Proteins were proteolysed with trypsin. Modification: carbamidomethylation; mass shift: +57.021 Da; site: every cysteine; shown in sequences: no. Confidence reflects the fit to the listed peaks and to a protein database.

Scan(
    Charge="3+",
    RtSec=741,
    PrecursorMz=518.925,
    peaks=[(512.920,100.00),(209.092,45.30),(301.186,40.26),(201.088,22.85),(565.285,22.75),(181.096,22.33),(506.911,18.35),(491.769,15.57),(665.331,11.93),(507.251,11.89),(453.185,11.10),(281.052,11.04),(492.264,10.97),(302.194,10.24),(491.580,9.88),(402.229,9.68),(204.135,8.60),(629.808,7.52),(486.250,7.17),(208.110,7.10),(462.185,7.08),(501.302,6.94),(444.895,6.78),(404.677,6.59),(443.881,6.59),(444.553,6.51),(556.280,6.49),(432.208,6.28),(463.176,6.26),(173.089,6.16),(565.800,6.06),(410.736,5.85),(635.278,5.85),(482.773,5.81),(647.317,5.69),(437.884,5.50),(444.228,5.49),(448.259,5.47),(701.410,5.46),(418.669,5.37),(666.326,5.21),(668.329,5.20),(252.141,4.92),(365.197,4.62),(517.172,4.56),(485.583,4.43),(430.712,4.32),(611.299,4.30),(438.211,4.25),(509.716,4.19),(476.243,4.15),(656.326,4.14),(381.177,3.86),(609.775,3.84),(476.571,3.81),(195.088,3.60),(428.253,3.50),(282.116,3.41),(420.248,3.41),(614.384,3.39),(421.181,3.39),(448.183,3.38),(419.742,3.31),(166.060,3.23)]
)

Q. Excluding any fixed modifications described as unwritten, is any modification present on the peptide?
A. Modified: yes (oxidation on M5).

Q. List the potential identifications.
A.
1. QPAEM[Oxidation]SGHSLVTPGK [very high]

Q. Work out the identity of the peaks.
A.
195.088: internal GH
201.088: internal AE
204.135: y2
208.110: b2-H2O
209.092: b2-NH3
301.186: y3
402.229: y4
410.736: y8-H2O 2+
418.669: b8-H2O 2+
419.742: y8 2+
420.248: y8 2+ iso1
448.259: y9 2+
462.185: b9-H2O 2+
491.769: y10 2+
501.302: y5
512.920: precursor-H2O 3+
556.280: y11-H2O 2+
565.285: y11 2+
614.384: y6
629.808: y12 2+
656.326: y13-H2O 2+
665.331: y13 2+
701.410: y7